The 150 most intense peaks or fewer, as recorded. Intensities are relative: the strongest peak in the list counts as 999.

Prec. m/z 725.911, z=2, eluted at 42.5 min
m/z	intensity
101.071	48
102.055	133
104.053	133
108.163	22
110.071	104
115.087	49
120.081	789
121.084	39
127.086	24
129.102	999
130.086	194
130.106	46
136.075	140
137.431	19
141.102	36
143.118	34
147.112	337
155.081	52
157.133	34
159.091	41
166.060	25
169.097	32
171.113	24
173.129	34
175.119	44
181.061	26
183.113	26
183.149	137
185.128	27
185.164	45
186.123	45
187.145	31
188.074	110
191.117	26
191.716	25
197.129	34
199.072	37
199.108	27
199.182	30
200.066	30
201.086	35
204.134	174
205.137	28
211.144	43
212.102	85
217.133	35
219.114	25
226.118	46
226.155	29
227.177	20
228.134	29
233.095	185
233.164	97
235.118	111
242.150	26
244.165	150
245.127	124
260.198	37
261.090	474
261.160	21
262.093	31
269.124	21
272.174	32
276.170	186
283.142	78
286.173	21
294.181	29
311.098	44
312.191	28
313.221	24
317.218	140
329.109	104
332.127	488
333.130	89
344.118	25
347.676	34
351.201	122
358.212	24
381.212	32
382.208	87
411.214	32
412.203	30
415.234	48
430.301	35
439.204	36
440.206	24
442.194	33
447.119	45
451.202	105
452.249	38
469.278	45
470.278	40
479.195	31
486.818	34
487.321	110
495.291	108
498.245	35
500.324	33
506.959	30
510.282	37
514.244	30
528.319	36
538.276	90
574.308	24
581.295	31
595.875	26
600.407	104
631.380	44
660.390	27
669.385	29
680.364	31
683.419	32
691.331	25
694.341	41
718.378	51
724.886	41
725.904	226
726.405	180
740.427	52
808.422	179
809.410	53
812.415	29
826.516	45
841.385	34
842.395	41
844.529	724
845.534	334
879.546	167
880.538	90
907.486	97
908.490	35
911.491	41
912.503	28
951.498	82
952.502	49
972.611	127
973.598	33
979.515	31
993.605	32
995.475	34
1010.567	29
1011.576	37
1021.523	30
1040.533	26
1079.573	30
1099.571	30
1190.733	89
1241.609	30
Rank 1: MEAFKPFLGIGLK
Conf.: confident
Other candidates: none found
Modified residues: none | Matched intensity: 58% | Source protein: Importin subunit beta-1 (KPNB1, Q14974) | Residues: 647-659 | Taxon: Homo sapiens | Order not fixed by the main ion series: P6-F7
Ions assigned:
mz,ion
102.055,immonium E
104.053,immonium M
120.081,immonium F
121.084,immonium F+i
129.102,y1-H2O
130.086,y1-NH3
130.106,y1-H2O+i
143.118,int. LG-CO
147.112,y1
171.113,int. LG
191.117,int. AF-CO
201.086,int. EA
217.133,int. PF-CO
219.114,int. AF
226.155,int. KP
228.134,int. GIG
233.095,a2
233.164,int. FL-CO
245.127,int. PF
260.198,y2
261.090,b2
261.160,int. FL
262.093,b2+i
276.170,int. FK
317.218,y3
332.127,b3
333.130,b3+i
358.212,int. PFL
415.234,int. PFLG
430.301,y4
451.202,a4
479.195,b4
486.818,y9(2+)
487.321,y5
528.319,int. PFLGI
595.875,y11(2+)
600.407,y6
660.390,y12(2+)
725.904,parent(2+)
726.405,parent(2+)+i
844.529,y8
845.534,y8+i
972.611,y9
1021.523,b9
1190.733,y11

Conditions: This sample is of Homo sapiens origin. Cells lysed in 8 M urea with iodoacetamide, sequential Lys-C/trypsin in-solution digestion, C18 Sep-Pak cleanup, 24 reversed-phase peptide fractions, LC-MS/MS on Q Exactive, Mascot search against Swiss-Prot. Sample details: run type: fraction series; strain: MHCC97H; material: cells; health: hepatocellular carcinoma; method: Q Exactive, data-dependent LC-MS/MS. These are HCD spectra.